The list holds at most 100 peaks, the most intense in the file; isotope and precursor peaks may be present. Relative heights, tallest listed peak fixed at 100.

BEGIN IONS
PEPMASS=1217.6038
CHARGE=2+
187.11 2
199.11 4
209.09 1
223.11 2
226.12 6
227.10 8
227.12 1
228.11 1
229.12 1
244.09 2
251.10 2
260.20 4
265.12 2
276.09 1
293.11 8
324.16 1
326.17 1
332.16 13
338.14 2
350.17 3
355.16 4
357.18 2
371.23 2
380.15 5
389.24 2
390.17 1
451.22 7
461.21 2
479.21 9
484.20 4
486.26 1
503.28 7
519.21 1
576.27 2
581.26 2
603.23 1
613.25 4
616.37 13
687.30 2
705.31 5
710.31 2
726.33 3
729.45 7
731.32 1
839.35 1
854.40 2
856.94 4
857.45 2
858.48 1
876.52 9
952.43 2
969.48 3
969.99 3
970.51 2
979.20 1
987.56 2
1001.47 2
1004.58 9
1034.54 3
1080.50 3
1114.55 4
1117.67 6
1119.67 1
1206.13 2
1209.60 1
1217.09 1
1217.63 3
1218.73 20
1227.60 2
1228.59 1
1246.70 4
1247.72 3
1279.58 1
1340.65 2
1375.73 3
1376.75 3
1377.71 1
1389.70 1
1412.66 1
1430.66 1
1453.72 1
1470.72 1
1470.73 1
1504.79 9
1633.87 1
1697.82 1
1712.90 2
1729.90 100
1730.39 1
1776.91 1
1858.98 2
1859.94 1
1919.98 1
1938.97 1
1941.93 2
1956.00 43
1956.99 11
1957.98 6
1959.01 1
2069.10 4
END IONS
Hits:
#1 VSYEPEPQEEEIQFILNEIK (prob. 99%)
Formula: C110H168N24O38
Calculated mass: 2433.1951 Da
Explained intensity: 77%
Bonds covered: 16 of 19
Protein: Glycerol-3-phosphate dehydrogenase (NEMVEDRAFT_v1g246617, A7SPN7)
Residues: 318-337
Taxon: Nematostella vectensis
Observed mass: 2433.193 Da
Order taken from the database: V1-S2, P7-Q8, I19-K20
Labelled peaks:
y2 +IK: 260.20
y3 +E: 389.24
y4 +N: 503.28
y5 +L: 616.37
y6 +I: 729.45
y7 +F: 876.52
y8 +Q: 1004.58
y9 +I: 1117.67
y10 +E: 1246.70
y11 +E: 1375.73
y12 +E: 1504.79
y14 +PQ: 1729.90
y15 +E: 1858.98
y16 +P: 1956.00
b2 +VS: 187.11
b3 +Y: 350.17
b4 +E: 479.21
b5 +P: 576.27
b6 +E: 705.31
b12: 1430.66
y3-H2O: 371.23
y4-NH3: 486.26
y8-NH3: 987.56
y14-NH3: 1712.90
y14-NH3++: 856.94
y16-NH3: 1938.97
y16-H2O++: 969.48
b3-H2O: 332.16
b4-H2O: 461.21
b6-H2O: 687.30
internal EP-CO: 199.11
internal EP-H2O: 209.09
internal SY-CO: 223.11
internal PQ: 226.12
internal EP: 227.10
internal NE: 244.09
internal SY: 251.10
internal YE-CO: 265.12
internal YE: 293.11
internal PEP: 324.16
internal EPQ: 355.16
internal LNE: 357.18
internal SYE: 380.15
internal YEP: 390.17
internal EPQE: 484.20
internal YEPE: 519.21
internal PEPQE: 581.26
internal PQEEE: 613.25
internal PQEEEI: 726.33
internal PQ M+1: 227.12
internal EP M+1: 228.11
y16 M+1: 1956.99

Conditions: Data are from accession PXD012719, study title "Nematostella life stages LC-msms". Species of origin: Nematostella vectensis. The protein sample was treated with trypsin for digestion. MS instrument: Q Exactive. Peaks come from MaxQuant's processed lists, in which most multiply charged fragments are given as 1+.